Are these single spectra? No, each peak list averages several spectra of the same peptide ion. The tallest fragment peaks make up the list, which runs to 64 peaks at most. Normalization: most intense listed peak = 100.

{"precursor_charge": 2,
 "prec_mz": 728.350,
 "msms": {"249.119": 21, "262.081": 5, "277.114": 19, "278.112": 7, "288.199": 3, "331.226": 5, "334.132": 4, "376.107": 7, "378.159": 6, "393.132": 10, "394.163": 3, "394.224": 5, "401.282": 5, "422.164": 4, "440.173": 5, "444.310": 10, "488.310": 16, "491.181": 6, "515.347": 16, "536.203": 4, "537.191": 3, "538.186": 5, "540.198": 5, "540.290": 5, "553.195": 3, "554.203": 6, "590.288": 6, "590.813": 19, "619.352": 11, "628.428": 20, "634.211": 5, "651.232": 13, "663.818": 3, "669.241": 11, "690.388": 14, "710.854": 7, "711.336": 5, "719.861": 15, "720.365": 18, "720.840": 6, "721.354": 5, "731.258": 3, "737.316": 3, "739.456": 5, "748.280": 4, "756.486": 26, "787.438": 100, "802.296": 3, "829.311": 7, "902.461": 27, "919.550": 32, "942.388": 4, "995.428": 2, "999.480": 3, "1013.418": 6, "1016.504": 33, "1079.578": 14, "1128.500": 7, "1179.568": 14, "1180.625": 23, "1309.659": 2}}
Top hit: EFYNDPAMSLIR, 0.99
Modified residues: none
Elemental formula: C65H98N16O20S
Theoretical neutral mass: 1454.6864 Da
Cleavages seen: 10 of 11
Order not shown by the fragments: I11-R12
Assigned peaks: 249.12 [a2], 277.11 [b2], 278.11 [internal YN], 288.20 [y2], 393.13 [internal YND], 394.22 [y7++], 401.28 [y3], 422.16 [b3-H2O], 440.17 [b3], 488.31 [y4], 536.20 [b4-H2O], 537.19 [b4-NH3], 540.20 [internal FYND], 590.29 [y10++], 619.35 [y5], 651.23 [b5-H2O], 663.82 [y11++], 669.24 [b5], 690.39 [y6], 748.28 [b6-H2O], 787.44 [y7], 902.46 [y8], 999.48 [y9-NH3], 1016.50 [y9], 1179.57 [y10]

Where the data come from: Sample origin: Zea mays. Fragmentation used: CID.